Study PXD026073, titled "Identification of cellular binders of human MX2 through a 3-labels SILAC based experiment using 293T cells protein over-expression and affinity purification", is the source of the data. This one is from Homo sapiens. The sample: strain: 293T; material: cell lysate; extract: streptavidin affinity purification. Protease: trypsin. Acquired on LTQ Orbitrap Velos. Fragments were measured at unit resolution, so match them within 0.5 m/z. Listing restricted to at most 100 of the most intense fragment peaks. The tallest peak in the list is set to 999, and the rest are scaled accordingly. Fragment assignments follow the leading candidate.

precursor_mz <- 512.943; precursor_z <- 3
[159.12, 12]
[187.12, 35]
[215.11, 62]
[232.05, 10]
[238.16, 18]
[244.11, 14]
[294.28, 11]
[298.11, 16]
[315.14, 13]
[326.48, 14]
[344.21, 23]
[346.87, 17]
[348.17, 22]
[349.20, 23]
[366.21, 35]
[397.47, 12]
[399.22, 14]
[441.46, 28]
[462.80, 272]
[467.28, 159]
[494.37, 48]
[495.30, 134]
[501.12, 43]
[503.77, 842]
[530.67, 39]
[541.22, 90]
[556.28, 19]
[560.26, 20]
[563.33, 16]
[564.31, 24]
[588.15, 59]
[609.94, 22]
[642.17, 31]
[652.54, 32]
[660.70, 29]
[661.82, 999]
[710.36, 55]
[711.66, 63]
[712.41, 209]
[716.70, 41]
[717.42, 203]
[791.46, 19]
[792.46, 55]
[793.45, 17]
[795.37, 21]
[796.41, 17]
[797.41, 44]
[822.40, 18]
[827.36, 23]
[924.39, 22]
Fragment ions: 441.46 -> y4, 652.54 -> y6, 661.82 -> y12++, 712.41 -> y13++, 215.11 -> b2, 564.31 -> b5, 344.21 -> b3-H2O, 187.12 -> a2
Sequences that fit:
1) LTFDSSFSPNTGK(+4)K(+4) [0.99]
PTMs: a SILAC label on K13 and a SILAC label on K14 | Elemental formula: C68H97[2H]8N17O23 | Theoretical neutral mass: 1535.8071 Da | From protein: Non-selective voltage-gated ion channel VDAC1 (VDAC1, P21796) | Location: 97-110 | Measured neutral mass: 1535.807 Da